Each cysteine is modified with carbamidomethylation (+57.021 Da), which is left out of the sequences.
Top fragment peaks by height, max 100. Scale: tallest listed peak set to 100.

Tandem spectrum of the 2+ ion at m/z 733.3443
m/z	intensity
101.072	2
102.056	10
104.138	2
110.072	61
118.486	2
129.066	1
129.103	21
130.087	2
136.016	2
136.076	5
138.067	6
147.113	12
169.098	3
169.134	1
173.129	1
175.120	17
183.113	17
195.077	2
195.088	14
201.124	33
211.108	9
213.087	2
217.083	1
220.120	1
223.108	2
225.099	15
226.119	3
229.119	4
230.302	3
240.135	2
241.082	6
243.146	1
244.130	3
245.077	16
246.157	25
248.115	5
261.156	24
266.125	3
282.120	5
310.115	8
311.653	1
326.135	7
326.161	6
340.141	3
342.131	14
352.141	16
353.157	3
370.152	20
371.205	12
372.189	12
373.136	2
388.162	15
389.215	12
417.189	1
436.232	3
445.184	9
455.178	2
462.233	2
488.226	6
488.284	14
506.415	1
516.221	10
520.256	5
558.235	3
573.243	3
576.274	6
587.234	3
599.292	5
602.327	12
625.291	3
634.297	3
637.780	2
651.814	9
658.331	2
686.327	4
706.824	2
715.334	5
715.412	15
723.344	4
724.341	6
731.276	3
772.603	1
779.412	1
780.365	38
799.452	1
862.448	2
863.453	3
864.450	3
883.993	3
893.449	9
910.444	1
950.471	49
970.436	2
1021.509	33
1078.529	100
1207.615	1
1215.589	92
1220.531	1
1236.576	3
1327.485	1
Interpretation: YSHGAGLGFNSEAR [very high]
Mods: none | Elemental formula: C63H92N20O21 | Calculated monoisotopic mass: 1464.6746 Da | Error: -0.4 ppm | Bond coverage: 12 of 13 | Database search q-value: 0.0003 | Protein match: Lysine-rich nucleolar protein 1 (Knop1, Q9Z2Q2) | Location: 448-461 | Species: Mus musculus | Precursor neutral mass: 1464.674 Da | Order taken from the database: S11-E12
Ion assignments: 175.120 y1 +R, 246.157 y2 +A, 462.233 y4 +SE, 576.274 y5 +N, 723.344 y6 +F, 780.365 y7 +G, 893.449 y8 +L, 950.471 y9 +G, 1021.509 y10 +A, 1078.529 y11 +G, 1215.589 y12 +H, 651.814 y13 2+ +S, 388.162 b3 +YSH, 445.184 b4 +G, 516.221 b5 +A, 573.243 b6 +G, 686.327 b7 +L, 1220.531 b12, 599.292 y12-H2O 2+, 370.152 b3-H2O, 637.780 b13-NH3 2+, 223.108 a2, 417.189 a4, 488.226 a5, 658.331 a7, 724.341 p-H2O 2+, 101.072 int. GA-CO, 129.066 int. GA, 195.088 int. HG, 217.083 int. SE, 225.099 int. SH, 266.125 int. HGA, 282.120 int. SHG, 353.157 int. SHGA, 102.056 Imm-E, 110.072 Imm-H, 136.076 Imm-Y

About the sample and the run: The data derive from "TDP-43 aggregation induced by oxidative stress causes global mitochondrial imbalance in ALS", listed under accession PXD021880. Source species: Mus musculus. Digest: trypsin. Acquired on Q Exactive HF. Fragments with a clear isotope pattern were recalculated as singly charged ions.